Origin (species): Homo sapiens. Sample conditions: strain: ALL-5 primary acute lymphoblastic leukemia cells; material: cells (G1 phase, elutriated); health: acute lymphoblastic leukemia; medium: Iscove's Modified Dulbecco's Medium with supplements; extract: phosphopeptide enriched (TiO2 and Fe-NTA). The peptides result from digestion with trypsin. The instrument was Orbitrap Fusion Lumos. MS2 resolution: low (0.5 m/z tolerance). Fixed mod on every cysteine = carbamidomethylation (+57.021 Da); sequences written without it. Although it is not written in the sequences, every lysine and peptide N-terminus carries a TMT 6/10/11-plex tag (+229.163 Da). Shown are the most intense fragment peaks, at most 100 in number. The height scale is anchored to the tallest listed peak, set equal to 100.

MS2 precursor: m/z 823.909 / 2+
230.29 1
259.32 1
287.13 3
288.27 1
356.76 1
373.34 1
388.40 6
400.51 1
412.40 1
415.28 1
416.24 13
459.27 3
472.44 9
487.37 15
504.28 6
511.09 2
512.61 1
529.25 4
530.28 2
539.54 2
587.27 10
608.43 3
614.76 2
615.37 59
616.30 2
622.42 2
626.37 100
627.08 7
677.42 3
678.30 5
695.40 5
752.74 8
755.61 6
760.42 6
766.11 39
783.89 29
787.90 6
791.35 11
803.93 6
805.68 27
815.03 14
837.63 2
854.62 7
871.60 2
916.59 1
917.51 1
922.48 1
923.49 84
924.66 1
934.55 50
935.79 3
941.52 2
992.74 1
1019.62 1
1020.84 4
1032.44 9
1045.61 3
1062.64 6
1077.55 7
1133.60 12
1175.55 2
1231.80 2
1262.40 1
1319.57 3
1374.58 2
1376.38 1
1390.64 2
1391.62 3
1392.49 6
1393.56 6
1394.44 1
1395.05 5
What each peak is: y4 = 472.44, y5 +G = 529.25, y6 +P = 626.37, y10 = 1032.44, y12 +AQ = 1231.80, b1 +G = 287.13, b2 +E = 416.24, b3 +A = 487.37, b4 +Q = 615.37, b7 +PAA = 854.62, b10 +S(ph)PG = 1175.55, y6-H2O = 608.43, y10-H3PO4 = 934.55, y11-H3PO4 = 1062.64, y12-H3PO4 = 1133.60, b8-H3PO4 = 923.49, b9-H3PO4 = 1020.84, b10-H3PO4 = 1077.55, a4 = 587.27, a6 = 755.61, precursor-H2O++ = 815.03, b4 iso1 = 616.30, b8-H3PO4 iso1 = 924.66
Proposed peptide: GEAQPAAS(ph)PGPSLR, almost certain, 99%
Calculated monoisotopic mass: 1645.8028 Da
Share of listed intensity explained: 64%
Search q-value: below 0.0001
Protein: SH3 and multiple ankyrin repeat domains protein 3 (SHANK3, Q9BYB0)
Residues: 456-469
Species: Homo sapiens
Measured neutral mass: 1645.803 Da